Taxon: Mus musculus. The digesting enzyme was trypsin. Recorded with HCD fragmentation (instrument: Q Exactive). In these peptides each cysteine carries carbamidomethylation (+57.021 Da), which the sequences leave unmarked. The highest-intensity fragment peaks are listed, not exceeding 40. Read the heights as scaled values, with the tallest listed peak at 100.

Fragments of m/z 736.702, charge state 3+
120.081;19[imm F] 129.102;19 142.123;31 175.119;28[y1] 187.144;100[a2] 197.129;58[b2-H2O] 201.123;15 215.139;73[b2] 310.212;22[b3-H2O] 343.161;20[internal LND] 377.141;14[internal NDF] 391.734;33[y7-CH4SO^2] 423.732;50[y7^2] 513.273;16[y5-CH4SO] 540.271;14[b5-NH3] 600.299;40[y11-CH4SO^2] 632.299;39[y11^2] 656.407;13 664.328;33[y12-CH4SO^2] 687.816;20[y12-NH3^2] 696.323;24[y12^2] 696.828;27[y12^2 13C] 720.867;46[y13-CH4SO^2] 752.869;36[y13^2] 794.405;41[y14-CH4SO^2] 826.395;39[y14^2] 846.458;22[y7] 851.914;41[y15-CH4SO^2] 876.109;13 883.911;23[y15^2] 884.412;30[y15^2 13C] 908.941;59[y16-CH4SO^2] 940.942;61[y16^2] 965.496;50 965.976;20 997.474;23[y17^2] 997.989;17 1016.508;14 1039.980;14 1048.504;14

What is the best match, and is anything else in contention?
ITLNDFLQGMNDIRPSAM[Oxidation]R (confidence 98%)

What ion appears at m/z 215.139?
m/z 215.139 represents b2, namely the first 2 residues (IT), charge 1+.

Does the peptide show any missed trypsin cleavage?
None were missed.